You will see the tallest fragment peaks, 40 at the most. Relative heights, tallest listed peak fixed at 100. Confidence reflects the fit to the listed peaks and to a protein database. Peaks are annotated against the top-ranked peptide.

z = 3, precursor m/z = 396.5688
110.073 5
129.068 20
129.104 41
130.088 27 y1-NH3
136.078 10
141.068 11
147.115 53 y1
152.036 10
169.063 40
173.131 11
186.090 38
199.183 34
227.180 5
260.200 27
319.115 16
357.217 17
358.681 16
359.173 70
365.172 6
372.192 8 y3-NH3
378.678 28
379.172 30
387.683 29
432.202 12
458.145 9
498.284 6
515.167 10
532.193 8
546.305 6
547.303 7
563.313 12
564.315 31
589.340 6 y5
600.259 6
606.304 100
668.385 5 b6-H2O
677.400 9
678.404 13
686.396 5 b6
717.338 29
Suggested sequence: VRLTESIQNK
Match probability: 90%
Modifications: none | Molecular formula: C50H90N16O17 | Mass error: +14.8 ppm | Bond coverage: 3 of 9 | Species: Carnobacterium maltaromaticum | Observed mass: 1186.685 Da | Order not shown by the fragments: V1-E5, I7-N9

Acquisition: Recorded for this sample: material: bacterial cells; medium: meat simulation medium; time: exponential growth phase. The peptides result from digestion with trypsin. Instrument: Q Exactive HF-X, HCD.